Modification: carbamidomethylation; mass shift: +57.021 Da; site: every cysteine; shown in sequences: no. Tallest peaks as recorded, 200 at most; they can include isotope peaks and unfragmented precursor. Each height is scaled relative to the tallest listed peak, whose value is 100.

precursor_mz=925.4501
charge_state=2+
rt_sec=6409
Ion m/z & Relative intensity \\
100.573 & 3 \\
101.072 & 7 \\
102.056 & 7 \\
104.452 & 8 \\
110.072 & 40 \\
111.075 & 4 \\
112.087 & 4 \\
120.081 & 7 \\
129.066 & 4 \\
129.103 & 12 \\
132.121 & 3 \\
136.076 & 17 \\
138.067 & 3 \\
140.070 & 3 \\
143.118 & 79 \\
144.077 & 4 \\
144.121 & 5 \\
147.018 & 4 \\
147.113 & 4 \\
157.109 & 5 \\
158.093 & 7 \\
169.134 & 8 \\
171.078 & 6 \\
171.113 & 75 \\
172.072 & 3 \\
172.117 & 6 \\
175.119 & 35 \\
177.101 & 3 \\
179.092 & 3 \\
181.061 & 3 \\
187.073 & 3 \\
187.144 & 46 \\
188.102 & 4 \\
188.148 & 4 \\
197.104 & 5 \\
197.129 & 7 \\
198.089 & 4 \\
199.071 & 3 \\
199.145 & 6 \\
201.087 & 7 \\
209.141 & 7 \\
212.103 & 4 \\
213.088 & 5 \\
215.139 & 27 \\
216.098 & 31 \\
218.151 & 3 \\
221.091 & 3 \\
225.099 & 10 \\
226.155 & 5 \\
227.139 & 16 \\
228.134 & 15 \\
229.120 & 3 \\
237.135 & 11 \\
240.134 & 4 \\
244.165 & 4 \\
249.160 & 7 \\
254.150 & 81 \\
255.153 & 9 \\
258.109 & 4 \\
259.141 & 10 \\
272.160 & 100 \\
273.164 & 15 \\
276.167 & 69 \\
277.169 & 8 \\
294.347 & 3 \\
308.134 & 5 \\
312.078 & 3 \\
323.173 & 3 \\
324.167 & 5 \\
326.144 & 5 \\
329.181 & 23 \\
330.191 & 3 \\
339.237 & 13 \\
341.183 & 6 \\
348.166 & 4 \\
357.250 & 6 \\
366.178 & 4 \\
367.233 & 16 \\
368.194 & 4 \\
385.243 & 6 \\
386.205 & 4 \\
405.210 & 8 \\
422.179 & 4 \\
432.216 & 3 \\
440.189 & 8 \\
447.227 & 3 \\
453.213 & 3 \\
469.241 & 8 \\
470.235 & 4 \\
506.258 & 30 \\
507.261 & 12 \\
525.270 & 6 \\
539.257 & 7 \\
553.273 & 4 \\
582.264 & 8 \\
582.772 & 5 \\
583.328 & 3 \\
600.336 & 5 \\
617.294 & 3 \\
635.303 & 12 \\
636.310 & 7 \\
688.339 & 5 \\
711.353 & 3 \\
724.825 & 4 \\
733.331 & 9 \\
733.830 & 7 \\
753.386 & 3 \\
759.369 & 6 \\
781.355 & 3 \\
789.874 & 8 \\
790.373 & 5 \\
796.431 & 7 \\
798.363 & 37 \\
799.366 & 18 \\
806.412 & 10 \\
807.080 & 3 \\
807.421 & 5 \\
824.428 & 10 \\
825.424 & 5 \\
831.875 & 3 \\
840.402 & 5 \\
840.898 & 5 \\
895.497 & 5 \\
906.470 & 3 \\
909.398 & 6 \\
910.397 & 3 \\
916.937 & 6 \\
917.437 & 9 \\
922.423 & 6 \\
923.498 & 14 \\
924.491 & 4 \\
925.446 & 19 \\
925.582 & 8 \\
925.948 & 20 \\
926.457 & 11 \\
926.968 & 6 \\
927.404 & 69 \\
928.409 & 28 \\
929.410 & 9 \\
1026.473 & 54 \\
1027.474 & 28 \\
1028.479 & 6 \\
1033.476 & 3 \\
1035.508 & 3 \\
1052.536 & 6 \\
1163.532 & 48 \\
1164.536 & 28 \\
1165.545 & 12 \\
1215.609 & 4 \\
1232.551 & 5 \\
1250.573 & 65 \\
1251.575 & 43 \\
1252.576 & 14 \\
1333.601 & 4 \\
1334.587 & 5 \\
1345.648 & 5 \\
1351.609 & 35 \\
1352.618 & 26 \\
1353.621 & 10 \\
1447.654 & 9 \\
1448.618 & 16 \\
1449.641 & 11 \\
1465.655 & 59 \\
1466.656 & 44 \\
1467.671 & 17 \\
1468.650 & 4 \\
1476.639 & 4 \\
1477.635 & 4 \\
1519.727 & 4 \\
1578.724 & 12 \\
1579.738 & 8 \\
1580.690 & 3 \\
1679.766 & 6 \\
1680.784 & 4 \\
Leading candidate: GITINTSHVEYETETR [0.99]
Precursor mass error: +0.1 ppm
Backbone bonds with an ion: 14 of 15
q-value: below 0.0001
Species: Bordetella bronchiseptica
Observed mass: 1848.886 Da
Residues the ladder does not order: G1-I2
Identified fragments:
102.056: immonium E
110.072: immonium H
111.075: immonium H M+1
112.087: immonium R-NH3
136.076: immonium Y
143.118: a2
144.121: a2 M+1
157.109: y1-H2O
158.093: y1-NH3
171.113: b2
172.117: b2 M+1
175.119: y1
187.144: int IT-CO
188.102: int NT-CO
188.148: int IT-CO M+1
197.104: int SH-CO
197.129: int IT-H2O
198.089: int NT-H2O
209.141: int HV-CO
215.139: int IT
216.098: int NT
225.099: int SH
228.134: int IN
229.120: int VE
237.135: int HV
244.165: a3
254.150: b3-H2O
255.153: b3-H2O M+1
259.141: y2-NH3
272.160: b3
273.164: b3 M+1
276.167: y2
277.169: y2 M+1
308.134: int TSH-H2O
324.167: int SHV
326.144: int TSH
329.181: int TIN
348.166: int HVE-H2O
357.250: a4
366.178: int HVE
367.233: b4-H2O
385.243: b4
405.210: y3
440.189: int NTSH
453.213: int SHVE
506.258: y4
507.261: y4 M+1
582.264: y9++
600.336: b6
617.294: y5-H2O
635.303: y5
636.310: y5 M+1
724.825: y12-NH3++
733.331: y12++
733.830: y12++ M+1
781.355: y13-NH3++
789.874: y13++
790.373: y13++ M+1
796.431: a8
798.363: y6
799.366: y6 M+1
806.412: b8-H2O
807.421: b8-H2O M+1
824.428: b8
831.875: y14-NH3++
840.402: y14++
840.898: y14++ M+1
895.497: a9
906.470: b9-NH3
909.398: y7-H2O
910.397: y7-H2O M+1
916.937: precursor-NH3++
917.437: precursor-NH3++ M+1
923.498: b9
925.446: precursor++
925.948: precursor++ M+1
926.457: precursor++ M+2
927.404: y7
928.409: y7 M+1
929.410: y7 M+2
1026.473: y8
1027.474: y8 M+1
1028.479: y8 M+2
1035.508: b10-NH3
1052.536: b10
1163.532: y9
1164.536: y9 M+1
1165.545: y9 M+2
1215.609: b11
1232.551: y10-H2O
1250.573: y10
1251.575: y10 M+1
1252.576: y10 M+2
1333.601: y11-H2O
1334.587: y11-NH3
1351.609: y11
1352.618: y11 M+1
1353.621: y11 M+2
1447.654: y12-H2O
1448.618: y12-NH3
1465.655: y12
1466.656: y12 M+1
1467.671: y12 M+2
1578.724: y13
1579.738: y13 M+1

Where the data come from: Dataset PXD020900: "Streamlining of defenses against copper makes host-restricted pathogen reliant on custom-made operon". Biological source: Bordetella bronchiseptica. Conditions of this sample: material: cells; medium: Stainer-Scholte medium. The digest was prepared with trypsin. The data come from Q Exactive.